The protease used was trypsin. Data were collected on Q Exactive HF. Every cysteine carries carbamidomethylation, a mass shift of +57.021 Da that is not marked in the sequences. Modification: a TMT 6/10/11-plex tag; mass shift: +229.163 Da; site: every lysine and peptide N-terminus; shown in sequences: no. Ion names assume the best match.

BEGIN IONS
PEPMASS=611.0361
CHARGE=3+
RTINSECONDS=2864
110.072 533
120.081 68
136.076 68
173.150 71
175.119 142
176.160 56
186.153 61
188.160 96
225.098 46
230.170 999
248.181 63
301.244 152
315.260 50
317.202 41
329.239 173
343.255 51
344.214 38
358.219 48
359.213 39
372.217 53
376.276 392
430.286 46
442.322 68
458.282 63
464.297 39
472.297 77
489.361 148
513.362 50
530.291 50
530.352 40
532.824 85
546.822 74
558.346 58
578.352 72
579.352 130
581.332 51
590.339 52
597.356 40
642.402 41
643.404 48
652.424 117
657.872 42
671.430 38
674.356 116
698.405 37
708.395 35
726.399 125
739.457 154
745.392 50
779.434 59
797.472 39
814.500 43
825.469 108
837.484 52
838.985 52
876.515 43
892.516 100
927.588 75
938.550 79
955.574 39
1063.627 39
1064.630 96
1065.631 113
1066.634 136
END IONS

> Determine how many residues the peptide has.
A total of 11 residues.

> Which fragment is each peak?
* 376.276 = y1 +K
* 489.361 = y2 +L
* 652.424 = y3 +Y
* 739.457 = y4 +S
* 876.515 = y5 +H
* 343.255 = b1 +I
* 458.282 = b2 +D
* 372.217 = b4++ +RE
* 955.574 = b6 +VL
* 546.822 = b7++ +H
* 590.339 = b8++ +S
* 597.356 = b3-NH3
* 726.399 = b4-NH3
* 825.469 = b5-NH3
* 938.550 = b6-NH3
* 581.332 = b8-H2O++
* 315.260 = a1
* 430.286 = a2
* 927.588 = a6
* 110.072 = immonium H
* 136.076 = immonium Y
* 230.170 = whole tag

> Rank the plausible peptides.
IDREVLHSYLK
How sure: secure

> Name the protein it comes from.
Mitochondrial-processing peptidase subunit alpha (Pmpca, Q9DC61), residues 232 to 242.

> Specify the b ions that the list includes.
b1, b2, b4, b6, b7 and b8.